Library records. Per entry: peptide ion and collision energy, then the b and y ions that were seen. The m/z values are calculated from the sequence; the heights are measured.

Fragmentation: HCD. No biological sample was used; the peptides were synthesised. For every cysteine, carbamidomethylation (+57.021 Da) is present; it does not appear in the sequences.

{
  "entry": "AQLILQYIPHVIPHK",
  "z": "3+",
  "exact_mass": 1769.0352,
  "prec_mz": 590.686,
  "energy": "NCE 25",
  "MZ": [147.113, 200.103, 313.187, 381.224, 414.248, 426.271, 470.790, 494.309, 552.322, 616.351, 672.893, 729.435, 730.436, 785.977, 827.489, 940.573, 1103.636],
  "y": [5, 64, 33, 17, 9, 10, 3, 2, 8, 16, 61, 51, 7, 100, 34, 3, 8],
  "assignment": ["y_1", "b_2", "b_3", "y_3", "y_7++", "b_4", "y_8++", "y_4", "y_9++", "y_10++", "y_11++", "y_12++", "y_6", "y_13++", "y_7", "y_8", "y_9"]
}

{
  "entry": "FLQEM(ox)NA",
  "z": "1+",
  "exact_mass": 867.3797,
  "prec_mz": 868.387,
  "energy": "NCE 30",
  "MZ": [204.098, 261.160, 351.133, 389.218, 480.176, 518.261, 608.234, 665.296],
  "y": [55, 69, 100, 99, 35, 60, 27, 30],
  "assignment": ["y_2", "b_2", "y_3", "b_3", "y_4", "b_4", "y_5", "b_5"]
}

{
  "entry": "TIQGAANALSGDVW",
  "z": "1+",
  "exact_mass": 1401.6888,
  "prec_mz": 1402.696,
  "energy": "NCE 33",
  "MZ": [205.097, 215.139, 304.166, 343.198, 400.219, 471.256, 476.214, 542.293, 563.246, 656.336, 676.330, 727.373, 747.367, 840.457, 861.410, 927.489, 1099.538],
  "y": [14, 29, 15, 49, 38, 43, 3, 33, 5, 22, 8, 100, 2, 8, 1, 2, 2],
  "assignment": ["y_1", "b_2", "y_2", "b_3", "b_4", "b_5", "y_4", "b_6", "y_5", "b_7", "y_6", "b_8", "y_7", "b_9", "y_8", "b_10", "b_12"]
}

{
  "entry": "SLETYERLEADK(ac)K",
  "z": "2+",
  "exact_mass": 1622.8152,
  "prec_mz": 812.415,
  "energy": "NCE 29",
  "MZ": [147.113, 201.123, 317.218, 330.166, 431.214, 432.245, 503.282, 597.312, 632.325, 647.836, 712.357, 739.362, 745.409, 768.899, 879.421, 901.510, 992.505, 1030.553, 1121.547, 1192.584, 1193.616, 1294.664, 1307.611, 1423.706, 1477.717],
  "y": [17, 20, 100, 7, 4, 10, 18, 2, 5, 20, 21, 2, 4, 5, 7, 8, 6, 8, 24, 11, 10, 11, 88, 10, 18],
  "assignment": ["y_1", "b_2", "y_2", "b_3", "b_4", "y_3", "y_4", "y_9++", "y_5", "y_10++", "y_11++", "b_12++", "y_6", "y_12++", "b_7", "y_7", "b_8", "y_8", "b_9", "b_10", "y_9", "y_10", "b_11", "y_11", "b_12"]
}

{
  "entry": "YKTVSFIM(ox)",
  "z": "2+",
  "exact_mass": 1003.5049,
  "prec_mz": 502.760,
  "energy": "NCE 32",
  "MZ": [166.053, 279.137, 292.166, 393.213, 426.206, 492.282, 513.238, 579.314, 726.382, 839.466, 841.449],
  "y": [100, 29, 12, 4, 3, 3, 4, 2, 10, 5, 2],
  "assignment": ["y_1", "y_2", "b_2", "b_3", "y_3", "b_4", "y_4", "b_5", "b_6", "b_7", "y_7"]
}

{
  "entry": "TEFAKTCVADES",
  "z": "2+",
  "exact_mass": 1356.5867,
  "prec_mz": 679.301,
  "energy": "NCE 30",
  "MZ": [106.050, 231.098, 235.092, 350.119, 378.166, 419.692, 421.157, 449.203, 469.226, 562.258, 577.298, 678.346, 838.376, 909.398, 937.445, 980.435, 1008.482, 1123.509, 1127.504],
  "y": [6, 100, 12, 7, 17, 4, 5, 9, 3, 6, 5, 6, 9, 14, 15, 16, 12, 26, 32],
  "assignment": ["y_1", "b_2", "y_2", "y_3", "b_3", "b_7++", "y_4", "b_4", "b_8++", "b_10++", "b_5", "b_6", "b_7", "y_8", "b_8", "y_9", "b_9", "b_10", "y_10"]
}